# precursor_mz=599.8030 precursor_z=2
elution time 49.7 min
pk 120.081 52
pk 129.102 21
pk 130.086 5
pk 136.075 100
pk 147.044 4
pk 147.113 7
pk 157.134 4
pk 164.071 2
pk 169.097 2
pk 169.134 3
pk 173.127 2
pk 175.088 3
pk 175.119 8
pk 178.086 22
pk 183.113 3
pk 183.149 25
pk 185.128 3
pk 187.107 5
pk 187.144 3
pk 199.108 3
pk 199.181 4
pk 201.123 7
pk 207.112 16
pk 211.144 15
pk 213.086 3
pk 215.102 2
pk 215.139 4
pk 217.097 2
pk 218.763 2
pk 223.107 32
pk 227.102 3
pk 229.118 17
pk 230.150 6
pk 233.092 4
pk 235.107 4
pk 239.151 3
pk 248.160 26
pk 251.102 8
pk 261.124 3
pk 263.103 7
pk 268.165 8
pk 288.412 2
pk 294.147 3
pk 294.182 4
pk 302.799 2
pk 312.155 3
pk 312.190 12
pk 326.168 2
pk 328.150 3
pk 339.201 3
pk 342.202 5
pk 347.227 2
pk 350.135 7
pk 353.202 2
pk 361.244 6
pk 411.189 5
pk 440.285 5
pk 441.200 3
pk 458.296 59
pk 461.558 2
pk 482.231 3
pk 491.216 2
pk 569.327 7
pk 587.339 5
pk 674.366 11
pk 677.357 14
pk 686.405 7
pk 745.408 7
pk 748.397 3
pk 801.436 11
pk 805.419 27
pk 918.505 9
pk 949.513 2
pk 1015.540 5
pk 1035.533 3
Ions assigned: 120.081: Imm-F, 129.102: y1-H2O, 130.086: y1-NH3, 136.075: Imm-Y, 147.113: y1, 183.149: int. PL-CO, 187.107: int. DV-CO, 187.144: int. LT-CO, 199.108: int. EP-CO, 201.123: int. VE-CO, 207.112: int. SF-CO, 211.144: int. PL, 215.102: int. DV, 215.139: int. LT, 217.097: int. SF-H2O, 223.107: a2, 227.102: int. EP, 229.118: int. VE, 230.150: y2-H2O, 233.092: b2-H2O, 235.107: int. SF, 248.160: y2, 251.102: b2, 263.103: int. FD, 294.182: int. PLT-H2O, 312.190: int. PLT, 326.168: int. VEP, 350.135: int. SFD, 361.244: y3, 440.285: y4-H2O, 441.200: int. DVEP, 458.296: y4, 491.216: int. FDVE, 569.327: y5-H2O, 587.339: y5, 686.405: y6, 801.436: y7, 1035.533: y9
Putative IDs:
* YSFDVEPLTK (99%)
Chemical formula: C56H83N11O18; Calculated mass: 1197.5918 Da; Precursor error: -0.3 ppm; Bond coverage: 9 of 9; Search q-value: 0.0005; Cleavage: one end was not made by the enzyme; Residues the ladder does not order: none

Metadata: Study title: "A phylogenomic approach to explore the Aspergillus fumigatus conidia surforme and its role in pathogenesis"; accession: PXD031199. Sample details: material: conidial surface peptides (trypsin shaving); medium: potato dextrose agar. The digest was prepared with trypsin. The mass spectrometer used for acquisition was Q Exactive HF.